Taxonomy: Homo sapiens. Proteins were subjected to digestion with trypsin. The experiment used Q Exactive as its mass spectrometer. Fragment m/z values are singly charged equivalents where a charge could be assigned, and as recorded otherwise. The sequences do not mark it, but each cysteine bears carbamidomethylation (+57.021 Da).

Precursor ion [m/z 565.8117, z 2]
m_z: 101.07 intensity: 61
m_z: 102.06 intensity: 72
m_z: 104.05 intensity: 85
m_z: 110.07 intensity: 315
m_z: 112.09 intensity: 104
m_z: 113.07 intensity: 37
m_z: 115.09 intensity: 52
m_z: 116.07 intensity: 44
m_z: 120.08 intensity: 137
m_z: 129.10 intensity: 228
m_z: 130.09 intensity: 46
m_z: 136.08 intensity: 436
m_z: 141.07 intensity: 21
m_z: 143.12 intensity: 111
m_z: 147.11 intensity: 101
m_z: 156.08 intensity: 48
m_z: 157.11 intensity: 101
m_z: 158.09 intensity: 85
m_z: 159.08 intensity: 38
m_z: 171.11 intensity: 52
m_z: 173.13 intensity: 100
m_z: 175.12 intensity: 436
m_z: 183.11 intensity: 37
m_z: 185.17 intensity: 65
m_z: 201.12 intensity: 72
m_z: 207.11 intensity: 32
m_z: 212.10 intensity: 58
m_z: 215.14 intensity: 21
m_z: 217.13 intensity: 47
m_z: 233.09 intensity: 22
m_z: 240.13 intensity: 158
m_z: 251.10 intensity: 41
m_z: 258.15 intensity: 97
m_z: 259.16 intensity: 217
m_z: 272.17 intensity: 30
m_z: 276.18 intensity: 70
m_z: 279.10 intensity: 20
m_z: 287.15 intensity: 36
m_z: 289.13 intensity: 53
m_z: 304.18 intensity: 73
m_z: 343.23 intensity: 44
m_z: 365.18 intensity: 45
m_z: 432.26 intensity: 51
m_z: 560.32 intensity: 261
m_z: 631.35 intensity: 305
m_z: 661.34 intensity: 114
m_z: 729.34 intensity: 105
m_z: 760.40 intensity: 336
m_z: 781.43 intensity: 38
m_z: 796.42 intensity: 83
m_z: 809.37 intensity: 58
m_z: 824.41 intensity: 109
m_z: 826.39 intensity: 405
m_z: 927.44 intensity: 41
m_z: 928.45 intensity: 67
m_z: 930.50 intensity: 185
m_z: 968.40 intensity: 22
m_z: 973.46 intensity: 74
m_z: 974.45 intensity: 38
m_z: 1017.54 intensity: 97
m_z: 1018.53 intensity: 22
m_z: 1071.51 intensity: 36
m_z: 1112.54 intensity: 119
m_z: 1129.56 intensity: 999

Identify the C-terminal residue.
R, that is, arginine.

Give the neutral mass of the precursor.
Take the m/z, subtract 1.00728, multiply what remains by 2, and you get 1129.609 Da.

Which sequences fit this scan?
* LSGLEAGAVSAR (very high)

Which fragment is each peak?
  175.12 y1
  432.26 y4
  560.32 y6
  631.35 y7
  760.40 y8
  930.50 y10
  1017.54 y11
  201.12 b2
  258.15 b3
  157.11 y1-H2O
  158.09 y1-NH3
  183.11 b2-H2O
  240.13 b3-H2O
  173.13 a2
  102.06 immonium E
  112.09 immonium R-NH3

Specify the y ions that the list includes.
y1, y4, y6, y7, y8, y10 and y11.

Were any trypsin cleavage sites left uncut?
No missed cleavages.

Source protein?
Transcription factor AP-2 gamma (TFAP2C, Q92754), residues 128 to 139.

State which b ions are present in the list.
b2 and b3.